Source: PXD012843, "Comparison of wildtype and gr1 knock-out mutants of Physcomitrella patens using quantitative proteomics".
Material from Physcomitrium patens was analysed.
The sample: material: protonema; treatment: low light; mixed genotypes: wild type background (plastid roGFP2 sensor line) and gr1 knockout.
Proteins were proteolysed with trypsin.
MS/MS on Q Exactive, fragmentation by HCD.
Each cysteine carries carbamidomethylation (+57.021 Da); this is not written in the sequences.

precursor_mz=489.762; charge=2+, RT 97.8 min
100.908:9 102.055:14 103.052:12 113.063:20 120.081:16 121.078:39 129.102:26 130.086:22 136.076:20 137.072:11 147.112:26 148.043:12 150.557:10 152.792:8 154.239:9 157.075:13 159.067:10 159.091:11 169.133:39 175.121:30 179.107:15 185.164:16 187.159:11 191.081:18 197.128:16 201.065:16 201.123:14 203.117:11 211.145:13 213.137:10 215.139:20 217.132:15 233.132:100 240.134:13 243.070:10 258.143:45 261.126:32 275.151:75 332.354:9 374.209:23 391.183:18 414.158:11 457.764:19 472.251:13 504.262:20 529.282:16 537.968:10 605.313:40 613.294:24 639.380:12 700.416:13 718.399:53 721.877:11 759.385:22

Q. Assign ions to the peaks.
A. 147.112 is y1+, 391.183 is y3+, 504.262 is y4+, 605.313 is y5+, 718.399 is y6+, 261.126 is b2+, 374.209 is b3+, 129.102 is y1-H2O+, 130.086 is y1-NH3+, 258.143 is y2-H2O+, 197.128 is b2-CH4SO+, 233.132 is a2+, 457.764 is parent-CH4SO++, 102.055 is immonium E

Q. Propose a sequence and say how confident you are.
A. M(ox)LLTLDEK
Chance of being right: 0.99

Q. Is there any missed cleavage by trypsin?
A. Zero missed sites.

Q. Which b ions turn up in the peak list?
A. b2 and b3.

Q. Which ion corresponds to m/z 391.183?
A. m/z 391.183 is identified as y3+, representing the last 3 residues (DEK), charge 1+.